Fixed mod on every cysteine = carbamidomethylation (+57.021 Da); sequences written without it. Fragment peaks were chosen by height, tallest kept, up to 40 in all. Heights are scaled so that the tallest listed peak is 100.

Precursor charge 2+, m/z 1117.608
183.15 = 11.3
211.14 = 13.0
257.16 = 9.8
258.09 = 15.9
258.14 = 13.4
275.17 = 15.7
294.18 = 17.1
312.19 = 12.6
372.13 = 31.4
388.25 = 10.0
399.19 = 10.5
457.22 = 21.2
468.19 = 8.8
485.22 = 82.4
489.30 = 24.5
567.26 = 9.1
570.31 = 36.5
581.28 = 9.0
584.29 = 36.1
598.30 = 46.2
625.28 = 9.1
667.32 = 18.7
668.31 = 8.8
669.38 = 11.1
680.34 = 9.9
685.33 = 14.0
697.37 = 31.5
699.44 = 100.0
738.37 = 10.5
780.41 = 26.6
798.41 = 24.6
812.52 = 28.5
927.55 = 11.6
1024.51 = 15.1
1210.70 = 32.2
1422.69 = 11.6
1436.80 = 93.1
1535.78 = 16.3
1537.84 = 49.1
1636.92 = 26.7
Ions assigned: y2 = 275.17; y3 = 388.25; y4 = 489.30; y6 = 699.44; y7 = 812.52; y8 = 927.55; y11 = 1210.70; y13 = 1436.80; y14 = 1537.84; y15 = 1636.92; b2 = 211.14; b4 = 485.22; b5 = 598.30; b6 = 697.37; b7 = 798.41; b9 = 1024.51; b13 = 1422.69; b14 = 1535.78; y2-H2O = 257.16; y2-NH3 = 258.14; b4-NH3 = 468.19; b5-NH3 = 581.28; b6-NH3 = 680.34; b7-H2O = 780.41; a2 = 183.15; a4 = 457.22; a5 = 570.31; int(PC) = 258.09; int(PIT-H2O) = 294.18; int(PIT) = 312.19; int(PCN) = 372.13; int(PSVD) = 399.19; int(PCNIV) = 584.29; int(PEPSVD) = 625.28; int(PCNIVT) = 685.33
Call: IPCNIVTPEPSVDIPITIQK, 0.99
Modified residues: only the fixed ones
Chemical formula: C100H168N24O31S
Calculated monoisotopic mass: 2233.2028 Da
Intensity explained: 94%
Cleavages seen: 12 of 19

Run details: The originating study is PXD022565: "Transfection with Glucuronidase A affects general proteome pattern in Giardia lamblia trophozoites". This sample is of Giardia duodenalis assemblage B origin. Recorded for this sample: strain: WBC6; material: trophozoites; genotype: wild type (untransfected); medium: modified TYI-S-33. Digestion enzyme: trypsin. Instrument: Q Exactive HF (fragmentation by HCD).